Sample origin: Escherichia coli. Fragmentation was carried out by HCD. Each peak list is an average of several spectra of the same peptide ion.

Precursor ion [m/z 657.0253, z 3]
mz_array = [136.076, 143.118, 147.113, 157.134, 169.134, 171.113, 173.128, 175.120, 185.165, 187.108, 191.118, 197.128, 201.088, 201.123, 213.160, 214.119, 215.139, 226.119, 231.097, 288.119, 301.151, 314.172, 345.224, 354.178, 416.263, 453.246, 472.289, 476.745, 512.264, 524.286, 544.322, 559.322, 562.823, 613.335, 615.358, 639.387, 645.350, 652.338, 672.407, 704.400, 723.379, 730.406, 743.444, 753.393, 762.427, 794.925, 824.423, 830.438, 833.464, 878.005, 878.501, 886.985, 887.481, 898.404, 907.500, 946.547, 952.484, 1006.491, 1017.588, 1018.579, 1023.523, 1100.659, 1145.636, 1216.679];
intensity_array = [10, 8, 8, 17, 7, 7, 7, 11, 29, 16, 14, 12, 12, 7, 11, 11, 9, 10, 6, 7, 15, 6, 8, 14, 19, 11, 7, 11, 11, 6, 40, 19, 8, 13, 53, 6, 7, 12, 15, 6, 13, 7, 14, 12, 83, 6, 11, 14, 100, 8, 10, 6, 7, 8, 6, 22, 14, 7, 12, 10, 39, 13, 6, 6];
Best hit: GGVSPQQVAQAIAFAQARLG
P(correct): 0.99
Modified residues: none | Backbone bonds with an ion: 12 of 19 | Protein: Argininosuccinate lyase (argH, P11447) | Residues: 438-457 | Taxon: Escherichia coli | Residues whose order the peaks leave open: G1-V3, P5-V8, R18-G20
Identified fragments: y3 at 345.224 | y4 at 416.263 | y5 at 544.322 | y6 at 615.358 | y7 at 762.427 | y8 at 833.464 | y9 at 946.547 | y10 at 1017.588 | y11 at 1145.636 | y12 at 1216.679 | b3 at 214.119 | b4 at 301.151 | b8 at 753.393 | b9 at 824.423 | b10 at 952.484 | b11 at 1023.523 | y2-H2O at 171.113 | b11-NH3 at 1006.491 | int VS at 187.108 | int PQ at 226.119 | int PQQ at 354.178 | int PQQV at 453.246 | int PQQVA at 524.286 | int PQQVAQ at 652.338 | y10 13C at 1018.579